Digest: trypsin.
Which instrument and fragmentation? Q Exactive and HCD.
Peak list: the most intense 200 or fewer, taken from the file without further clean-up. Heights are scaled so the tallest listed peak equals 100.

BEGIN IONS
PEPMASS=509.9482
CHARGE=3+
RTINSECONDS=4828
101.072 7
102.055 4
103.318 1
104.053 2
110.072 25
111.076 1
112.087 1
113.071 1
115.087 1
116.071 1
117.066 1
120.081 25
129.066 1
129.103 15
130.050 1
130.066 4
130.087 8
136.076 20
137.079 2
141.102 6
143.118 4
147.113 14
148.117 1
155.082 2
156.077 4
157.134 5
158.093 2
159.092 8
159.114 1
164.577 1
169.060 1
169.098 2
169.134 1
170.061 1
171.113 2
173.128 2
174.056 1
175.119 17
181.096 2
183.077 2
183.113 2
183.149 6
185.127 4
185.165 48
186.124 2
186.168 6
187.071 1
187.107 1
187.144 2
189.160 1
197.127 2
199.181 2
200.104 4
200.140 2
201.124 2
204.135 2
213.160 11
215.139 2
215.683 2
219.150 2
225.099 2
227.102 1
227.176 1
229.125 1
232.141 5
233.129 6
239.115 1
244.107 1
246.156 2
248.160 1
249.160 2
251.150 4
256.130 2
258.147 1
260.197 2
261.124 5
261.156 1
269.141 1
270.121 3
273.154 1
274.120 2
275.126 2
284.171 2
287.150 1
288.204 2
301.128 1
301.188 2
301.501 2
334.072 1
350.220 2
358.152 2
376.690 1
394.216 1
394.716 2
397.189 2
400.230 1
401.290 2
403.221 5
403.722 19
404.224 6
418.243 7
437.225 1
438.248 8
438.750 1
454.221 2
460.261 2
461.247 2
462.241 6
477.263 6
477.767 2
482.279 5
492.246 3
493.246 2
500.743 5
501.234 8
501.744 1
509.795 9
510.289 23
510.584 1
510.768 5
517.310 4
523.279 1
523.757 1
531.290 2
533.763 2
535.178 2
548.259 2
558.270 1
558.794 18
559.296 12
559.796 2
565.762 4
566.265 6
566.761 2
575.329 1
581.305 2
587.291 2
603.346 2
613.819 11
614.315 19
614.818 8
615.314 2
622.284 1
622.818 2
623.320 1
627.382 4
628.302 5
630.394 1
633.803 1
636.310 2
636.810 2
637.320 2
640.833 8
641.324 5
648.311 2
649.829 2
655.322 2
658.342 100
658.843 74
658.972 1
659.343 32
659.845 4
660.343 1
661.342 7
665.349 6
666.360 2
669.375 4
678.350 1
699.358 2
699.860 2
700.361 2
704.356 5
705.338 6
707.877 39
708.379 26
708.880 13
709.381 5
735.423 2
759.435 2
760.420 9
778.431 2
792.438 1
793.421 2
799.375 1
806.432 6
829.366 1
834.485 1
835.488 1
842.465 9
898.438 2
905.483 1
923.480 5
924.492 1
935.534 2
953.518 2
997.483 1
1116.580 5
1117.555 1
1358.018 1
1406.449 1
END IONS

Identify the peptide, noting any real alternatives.
1) IVAQYH(+57.02)ELVATAR, 0.85

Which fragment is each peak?
101.072 [imm(Q)], 102.055 [imm(E)], 110.072 [imm(H)], 111.076 [imm(H) iso1], 112.087 [imm(R-NH3)], 136.076 [imm(Y)], 137.079 [imm(Y) iso1], 143.118 [internal VA-CO], 158.093 [y1-NH3], 171.113 [internal VA], 175.119 [y1], 185.165 [a2], 186.168 [a2 iso1], 200.104 [internal AQ], 213.160 [b2], 246.156 [y2], 358.152 [internal YH(+57.02)], 376.690 [b6-NH3++], 400.230 [y4-H2O], 418.243 [y4], 477.263 [y8++], 477.767 [y8++ iso1], 517.310 [y5], 558.794 [y9++], 559.296 [y9++ iso1], 559.796 [y9++ iso2], 613.819 [y10-H2O++], 614.315 [y10-NH3++], 614.818 [y10-NH3++ iso1], 622.818 [y10++], 623.320 [y10++ iso1], 630.394 [y6], 649.829 [y11-NH3++], 658.342 [y11++], 658.843 [y11++ iso1], 659.343 [y11++ iso2], 659.845 [y11++ iso3], 699.358 [y12-NH3++], 699.860 [y12-NH3++ iso1], 700.361 [y12-NH3++ iso2], 707.877 [y12++], 708.379 [y12++ iso1], 708.880 [y12++ iso2], 709.381 [y12++ iso3], 759.435 [y7], 898.438 [b7], 953.518 [y8], 1116.580 [y9]

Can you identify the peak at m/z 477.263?
That's y8++ at m/z 477.263, in other words the last 8 residues (HELVATAR), charge 2+.